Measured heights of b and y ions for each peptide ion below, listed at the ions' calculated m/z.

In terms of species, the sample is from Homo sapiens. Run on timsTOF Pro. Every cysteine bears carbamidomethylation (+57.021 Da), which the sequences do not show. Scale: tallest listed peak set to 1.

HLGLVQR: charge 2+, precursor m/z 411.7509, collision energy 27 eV
685.44 1.000 y6
572.35 0.719 y5
520.32 0.587 b5
421.26 0.711 b4
402.25 0.636 y3
308.17 0.893 b3

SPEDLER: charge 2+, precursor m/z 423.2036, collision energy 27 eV
758.37 0.071 y6
671.29 0.116 b6
661.32 1.000 y5
542.25 0.087 b5
532.27 0.178 y4
417.25 0.193 y3
304.16 0.194 y2

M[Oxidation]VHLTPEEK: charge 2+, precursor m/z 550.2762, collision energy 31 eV
953.44 0.181 b8
952.51 0.409 y8
853.44 0.693 y7
824.40 0.725 b7
716.38 0.630 y6
603.30 0.851 y5
598.30 0.890 b5
502.25 1.000 y4
497.25 0.945 b4
384.17 0.433 b3
276.16 0.614 y2

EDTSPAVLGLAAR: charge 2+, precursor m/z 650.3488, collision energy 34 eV
1170.65 0.393 y12
1055.62 0.286 y11
954.57 0.209 y10
867.54 0.735 y9
770.49 1.000 y8
700.31 0.148 b7
699.45 0.627 y7
601.25 0.326 b6
600.38 0.367 y6
487.30 0.230 y5
433.16 0.515 b4
346.12 0.377 b3
317.19 0.424 y3

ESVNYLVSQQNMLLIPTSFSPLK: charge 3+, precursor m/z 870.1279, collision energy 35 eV
1619.81 0.287 b14
1506.73 0.191 b13
1393.64 0.427 b12
1262.60 0.264 b11
1215.73 0.292 y11
1148.56 0.410 b10
1102.65 0.225 y10
1020.50 0.382 b9
989.57 0.663 y9
892.44 0.348 b8
876.48 0.494 y8
805.41 0.579 b7
779.43 0.540 y7
706.34 0.758 b6
678.38 0.067 y6
593.26 0.230 b5
438.74 1.000 y8^2
316.15 0.466 b3

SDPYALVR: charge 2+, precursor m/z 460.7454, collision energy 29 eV
718.42 0.292 y6
621.37 1.000 y5
458.31 0.688 y4
300.12 0.452 b3
274.19 0.397 y2

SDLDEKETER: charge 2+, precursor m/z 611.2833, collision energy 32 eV
1019.50 0.348 y8
906.42 1.000 y7
791.39 0.831 y6
662.35 0.893 y5
560.22 0.500 b5
534.25 0.438 y4

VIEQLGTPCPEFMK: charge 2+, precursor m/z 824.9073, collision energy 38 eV
1009.45 0.456 y8
651.32 0.781 y5
583.34 0.509 b5
470.26 1.000 b4
425.22 0.579 y3

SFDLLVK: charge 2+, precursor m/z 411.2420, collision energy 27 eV
734.44 0.314 y6
587.38 0.340 y5
472.35 0.526 y4
359.27 1.000 y3
350.13 0.489 b3
246.18 0.532 y2

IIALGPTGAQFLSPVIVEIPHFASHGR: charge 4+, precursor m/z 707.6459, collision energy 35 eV
1362.73 0.730 y12
1269.72 0.383 b13
1249.64 0.440 y11
1182.69 0.181 b12
1150.58 0.212 y10
1069.60 0.270 b11
1021.53 0.549 y9
922.54 0.606 b10
908.45 0.404 y8
823.44 0.316 y15^2
811.40 0.332 y7
794.48 0.228 b9
779.93 0.653 y14^2
731.40 0.668 y13^2
681.87 0.549 y12^2
674.34 0.207 y6
625.33 0.606 y11^2
575.79 0.539 y10^2
527.27 1.000 y5
511.27 0.554 y9^2
468.32 0.653 b5
454.73 0.539 y8^2
411.30 0.632 b4

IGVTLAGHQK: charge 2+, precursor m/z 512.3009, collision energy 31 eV
910.51 0.525 y9
853.49 0.631 y8
754.42 0.901 y7
653.37 0.383 y6
612.37 0.319 b7
469.25 1.000 y4
275.17 0.546 y2

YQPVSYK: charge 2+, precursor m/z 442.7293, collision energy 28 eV
721.39 0.253 y6
593.33 0.816 y5
575.28 0.351 b5
496.28 0.316 y4
397.21 1.000 y3
310.18 0.493 y2
292.13 0.337 b2

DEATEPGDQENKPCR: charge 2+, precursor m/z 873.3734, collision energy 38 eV
1200.54 0.750 y10
931.44 0.929 y7
546.20 0.595 b5
432.20 1.000 y3
417.16 0.631 b4

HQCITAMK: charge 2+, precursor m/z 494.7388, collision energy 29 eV
851.41 0.410 y7
842.36 0.328 b7
723.35 0.246 y6
711.32 0.697 b6
640.29 1.000 b5
563.32 0.894 y5
450.24 0.590 y4
426.16 0.762 b3
349.19 0.541 y3
278.15 0.795 y2
266.12 0.902 b2